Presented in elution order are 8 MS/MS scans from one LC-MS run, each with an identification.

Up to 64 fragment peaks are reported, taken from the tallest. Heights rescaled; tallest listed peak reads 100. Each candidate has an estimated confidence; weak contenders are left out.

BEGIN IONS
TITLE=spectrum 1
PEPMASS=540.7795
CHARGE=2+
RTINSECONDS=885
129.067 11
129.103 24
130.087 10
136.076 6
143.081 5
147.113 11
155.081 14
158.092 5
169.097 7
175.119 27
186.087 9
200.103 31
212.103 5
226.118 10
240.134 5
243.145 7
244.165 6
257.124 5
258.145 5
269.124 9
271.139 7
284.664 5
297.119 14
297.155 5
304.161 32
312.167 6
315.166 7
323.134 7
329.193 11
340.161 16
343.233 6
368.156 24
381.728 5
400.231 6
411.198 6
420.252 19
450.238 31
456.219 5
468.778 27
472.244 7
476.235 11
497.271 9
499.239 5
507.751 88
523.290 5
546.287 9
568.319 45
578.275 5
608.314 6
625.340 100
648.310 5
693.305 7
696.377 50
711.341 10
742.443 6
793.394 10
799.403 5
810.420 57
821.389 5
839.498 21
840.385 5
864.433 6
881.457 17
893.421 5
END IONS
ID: AGAANAGPAAGPR
Reliability: 0.99
Ions assigned:
175.119: y1
329.193: y3
400.231: y4
568.319: y6
284.664: y6 2+
625.340: y7
696.377: y8
810.420: y9
881.457: y10
129.067: b2
200.103: b3
271.139: b4
456.219: b6
158.092: y1-NH3
312.167: y3-NH3
608.314: y7-NH3
793.394: y9-NH3
864.433: y10-NH3
368.156: b5-NH3
243.145: a4
143.081: int(AA)
155.081: int(GP)
169.097: int(PA)
186.087: int(AN)
226.118: int(AGP)
240.134: int(PAA)
257.124: int(AAN)
297.155: int(AGPA)
340.161: int(NAGP)

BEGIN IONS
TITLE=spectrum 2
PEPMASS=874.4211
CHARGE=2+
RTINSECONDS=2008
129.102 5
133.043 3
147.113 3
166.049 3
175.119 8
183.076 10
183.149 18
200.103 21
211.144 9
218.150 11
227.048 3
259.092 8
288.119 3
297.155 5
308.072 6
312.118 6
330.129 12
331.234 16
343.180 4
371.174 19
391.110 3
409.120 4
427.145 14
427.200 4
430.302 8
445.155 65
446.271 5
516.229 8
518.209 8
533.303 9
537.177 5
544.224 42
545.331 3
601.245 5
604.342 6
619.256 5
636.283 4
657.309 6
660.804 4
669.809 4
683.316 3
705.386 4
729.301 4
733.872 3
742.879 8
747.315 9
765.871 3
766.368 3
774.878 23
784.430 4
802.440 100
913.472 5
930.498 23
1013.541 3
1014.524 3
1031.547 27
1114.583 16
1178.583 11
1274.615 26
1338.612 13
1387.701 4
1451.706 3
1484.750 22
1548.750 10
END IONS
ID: AQPLC[Carbamidomethyl]M[Oxidation]TQPTASGTLR
Reliability: 0.90
Ions assigned:
175.119: y1
446.271: y4
533.303: y5
604.342: y6
705.386: y7
802.440: y8
930.498: y9
1031.547: y10
1178.583: y11
1338.612: y12
669.809: y12 2+
1451.706: y13
1548.750: y14
774.878: y14 2+
200.103: b2
297.155: b3
784.430: y8-H2O
913.472: y9-NH3
1013.541: y10-H2O
1014.524: y10-NH3
1114.583: y11-CH4SO
1274.615: y12-CH4SO
660.804: y12-H2O 2+
1387.701: y13-CH4SO
1484.750: y14-CH4SO
742.879: y14-CH4SO 2+
765.871: y14-H2O 2+
766.368: y14-NH3 2+
183.076: b2-NH3
183.149: int(PL-CO)
211.144: int(PL)
308.072: int(C[Carbamidomethyl]M[Oxidation])
371.174: int(PLC[Carbamidomethyl])
391.110: int(C[Carbamidomethyl]M[Oxidation]T-H2O)
409.120: int(C[Carbamidomethyl]M[Oxidation]T)
518.209: int(PLC[Carbamidomethyl]M[Oxidation])
537.177: int(C[Carbamidomethyl]M[Oxidation]TQ)
619.256: int(PLC[Carbamidomethyl]M[Oxidation]T)
747.315: int(PLC[Carbamidomethyl]M[Oxidation]TQ)
133.043: immonium C(cam)

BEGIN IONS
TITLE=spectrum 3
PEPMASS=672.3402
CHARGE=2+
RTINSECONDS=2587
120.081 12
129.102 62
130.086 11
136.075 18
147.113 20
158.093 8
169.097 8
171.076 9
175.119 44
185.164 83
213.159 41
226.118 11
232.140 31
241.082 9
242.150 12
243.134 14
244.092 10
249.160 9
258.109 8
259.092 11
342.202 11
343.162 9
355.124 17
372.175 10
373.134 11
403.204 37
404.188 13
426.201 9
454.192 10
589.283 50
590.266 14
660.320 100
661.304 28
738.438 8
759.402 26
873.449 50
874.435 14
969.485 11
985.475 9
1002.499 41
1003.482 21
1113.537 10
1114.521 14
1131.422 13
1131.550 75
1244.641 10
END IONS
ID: VLQ[Deamidated]ENVAWGNGR
Reliability: 0.85
Runners-up: VLQEN[Deamidated]VAWGNGR - 0.05
Ions assigned for the first candidate:
175.119: y1
232.140: y2
403.204: y4
589.283: y5
660.320: y6
213.159: b2
342.202: b3
158.093: y1-NH3
185.164: a2
241.082: int(Q[Deamidated]E-H2O)
243.134: int(LQ[Deamidated])
244.092: int(EN)
259.092: int(Q[Deamidated]E)
343.162: int(ENV)
355.124: int(Q[Deamidated]EN-H2O)
372.175: int(LQ[Deamidated]E)
373.134: int(Q[Deamidated]EN)

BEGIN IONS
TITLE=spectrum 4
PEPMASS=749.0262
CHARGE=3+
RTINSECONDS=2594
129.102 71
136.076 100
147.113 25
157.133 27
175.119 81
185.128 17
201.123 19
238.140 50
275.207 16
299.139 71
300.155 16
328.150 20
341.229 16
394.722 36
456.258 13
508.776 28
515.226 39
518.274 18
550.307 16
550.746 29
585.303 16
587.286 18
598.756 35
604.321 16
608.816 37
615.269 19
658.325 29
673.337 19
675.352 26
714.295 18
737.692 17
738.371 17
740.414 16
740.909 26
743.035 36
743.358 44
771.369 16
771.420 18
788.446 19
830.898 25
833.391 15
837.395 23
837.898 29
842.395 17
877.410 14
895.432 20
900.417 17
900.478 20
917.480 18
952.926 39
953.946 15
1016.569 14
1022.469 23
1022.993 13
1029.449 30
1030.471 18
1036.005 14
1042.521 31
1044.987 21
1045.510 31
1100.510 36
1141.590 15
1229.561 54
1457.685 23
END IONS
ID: ALRDEGEEEAEVELAESGRR
Reliability: 0.99
Ions assigned:
175.119: y1
238.140: y4 2+
604.321: y5
675.352: y6
788.446: y7
394.722: y7 2+
917.480: y8
508.776: y9 2+
608.816: y11 2+
673.337: y12 2+
830.898: y15 2+
952.926: y17 2+
185.128: b2
341.229: b3
456.258: b4
585.303: b5
771.369: b7
900.417: b8
1029.449: b9
515.226: b9 2+
550.746: b10 2+
615.269: b11 2+
587.286: y5-NH3
658.325: y6-NH3
771.420: y7-NH3
1457.685: y13-NH3
1022.469: y18-NH3 2+
157.133: a2
743.035: parent-H2O 3+
743.358: parent-NH3 3+
300.155: int(AEV)

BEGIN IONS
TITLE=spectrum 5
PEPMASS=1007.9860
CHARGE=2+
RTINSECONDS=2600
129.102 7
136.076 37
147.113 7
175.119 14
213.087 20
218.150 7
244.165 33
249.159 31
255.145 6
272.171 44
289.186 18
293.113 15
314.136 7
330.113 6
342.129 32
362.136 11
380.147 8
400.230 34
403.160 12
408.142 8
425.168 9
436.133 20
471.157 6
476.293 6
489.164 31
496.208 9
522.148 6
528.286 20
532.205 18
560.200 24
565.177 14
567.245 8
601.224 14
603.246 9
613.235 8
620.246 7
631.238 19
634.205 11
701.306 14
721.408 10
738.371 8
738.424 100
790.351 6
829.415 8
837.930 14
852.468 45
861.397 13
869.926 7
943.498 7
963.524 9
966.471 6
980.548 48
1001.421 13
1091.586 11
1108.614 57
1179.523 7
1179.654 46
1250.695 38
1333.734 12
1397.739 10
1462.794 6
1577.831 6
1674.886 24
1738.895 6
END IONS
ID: YIPDEM[Oxidation]AAQQNPLQQPR
Reliability: 0.90
Ions assigned:
175.119: y1
272.171: y2
400.230: y3
528.286: y4
738.424: y6
852.468: y7
255.145: y2-NH3
861.397: y15-NH3 2+
249.159: a2
342.129: int(PDE)
489.164: int(PDEM[Oxidation])
560.200: int(PDEM[Oxidation]A)
631.238: int(PDEM[Oxidation]AA)
136.076: immonium Y

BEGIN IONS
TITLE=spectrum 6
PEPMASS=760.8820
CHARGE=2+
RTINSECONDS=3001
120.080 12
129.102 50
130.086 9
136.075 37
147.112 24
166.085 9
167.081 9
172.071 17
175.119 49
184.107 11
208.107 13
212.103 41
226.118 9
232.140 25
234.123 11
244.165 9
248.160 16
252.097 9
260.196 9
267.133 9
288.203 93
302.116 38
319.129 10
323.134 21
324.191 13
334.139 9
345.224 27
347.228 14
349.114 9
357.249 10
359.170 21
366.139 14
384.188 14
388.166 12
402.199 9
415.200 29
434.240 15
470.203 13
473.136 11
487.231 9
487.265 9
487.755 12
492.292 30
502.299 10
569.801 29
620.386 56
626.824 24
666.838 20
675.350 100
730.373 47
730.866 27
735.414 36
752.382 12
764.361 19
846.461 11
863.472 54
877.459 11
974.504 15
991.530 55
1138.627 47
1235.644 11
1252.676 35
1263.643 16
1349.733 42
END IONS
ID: [Carbamyl]-QPNFQQDKFLGR
Reliability: 0.99
Ions assigned:
175.119: y1
232.140: y2
345.224: y3
492.292: y4
620.386: y5
735.414: y6
863.472: y7
991.530: y8
569.801: y9 2+
626.824: y10 2+
675.350: y11 2+
172.071: b1
974.504: y8-NH3
487.265: y8-H2O 2+
487.755: y8-NH3 2+
666.838: y11-NH3 2+
252.097: b2-NH3
366.139: b3-NH3
184.107: int(PN-CO)
212.103: int(PN)
359.170: int(PNF)
487.231: int(PNFQ)
120.080: immonium F

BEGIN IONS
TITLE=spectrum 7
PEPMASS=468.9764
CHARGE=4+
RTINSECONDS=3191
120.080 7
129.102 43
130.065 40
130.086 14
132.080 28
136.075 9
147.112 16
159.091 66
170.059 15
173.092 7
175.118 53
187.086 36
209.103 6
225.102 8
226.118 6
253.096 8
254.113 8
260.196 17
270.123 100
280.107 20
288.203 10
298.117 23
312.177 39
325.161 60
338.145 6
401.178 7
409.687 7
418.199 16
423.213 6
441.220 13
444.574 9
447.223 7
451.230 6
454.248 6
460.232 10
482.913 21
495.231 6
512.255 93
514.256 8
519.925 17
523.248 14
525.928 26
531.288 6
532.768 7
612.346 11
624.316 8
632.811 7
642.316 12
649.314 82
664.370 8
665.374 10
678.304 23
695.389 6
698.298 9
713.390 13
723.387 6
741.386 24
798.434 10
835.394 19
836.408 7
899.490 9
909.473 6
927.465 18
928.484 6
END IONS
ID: [Gln->pyro-Glu]-QWEDRIQVWHAEHR
Reliability: 0.99
Ions assigned:
175.118: y1
312.177: y2
441.220: y3
512.255: y4
649.314: y5
325.161: y5 2+
835.394: y6
418.199: y6 2+
444.574: y10 3+
482.913: y11 3+
525.928: y12 3+
298.117: b2
423.213: y3-H2O
495.231: y4-NH3
409.687: y6-NH3 2+
523.248: y8-NH3 2+
280.107: b2-H2O
270.123: a2
209.103: int(HA)
338.145: int(HAE)
401.178: int(EDR)
514.256: int(EDRI)
159.091: immonium W

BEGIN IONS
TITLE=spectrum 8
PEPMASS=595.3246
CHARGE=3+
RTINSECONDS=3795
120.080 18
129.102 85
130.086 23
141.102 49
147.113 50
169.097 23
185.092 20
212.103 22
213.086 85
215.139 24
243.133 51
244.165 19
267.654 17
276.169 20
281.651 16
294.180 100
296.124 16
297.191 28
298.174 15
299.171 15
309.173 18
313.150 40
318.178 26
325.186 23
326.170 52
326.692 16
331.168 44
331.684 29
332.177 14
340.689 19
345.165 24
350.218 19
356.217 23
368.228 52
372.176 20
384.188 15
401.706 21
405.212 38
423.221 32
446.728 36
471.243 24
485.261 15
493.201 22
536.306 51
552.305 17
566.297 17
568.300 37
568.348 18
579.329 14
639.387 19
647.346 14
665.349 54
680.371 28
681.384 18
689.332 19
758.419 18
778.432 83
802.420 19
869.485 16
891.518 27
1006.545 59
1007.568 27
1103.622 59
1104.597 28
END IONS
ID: PAKAPNTPDILEIEFK picked at isotope +1
Reliability: 0.90
Ions assigned:
147.113: y1
294.180: y2
423.221: y3
536.306: y4
665.349: y5
778.432: y6
891.518: y7
1006.545: y8
552.305: y9 2+
169.097: b2
297.191: b3
368.228: b4
579.329: b6
680.371: b7
340.689: b7 2+
446.728: b9 2+
129.102: y1-H2O
130.086: y1-NH3
276.169: y2-H2O
405.212: y3-H2O
350.218: b4-H2O
281.651: b6-NH3 2+
331.684: b7-H2O 2+
332.177: b7-NH3 2+
141.102: a2
185.092: int(PD-CO)
212.103: int(PN)
213.086: int(PD)
215.139: int(LE-CO)
243.133: int(LE)
313.150: int(PNT)
326.170: int(PDI)
356.217: int(ILE)
372.176: int(EIE)
384.188: int(APNT)
471.243: int(DILE)
485.261: int(LEIE)
568.300: int(PDILE)
681.384: int(PDILEI)
120.080: immonium F

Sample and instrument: Organism of origin: Homo sapiens. Recorded for this sample: clinical group: histologically normal; time: fetal; material: gut; extract: basic reversed-phase peptide fractionation; method: basic reversed-phase fractionation, LTQ Orbitrap Elite; fraction: 07. Fragmentation type: HCD.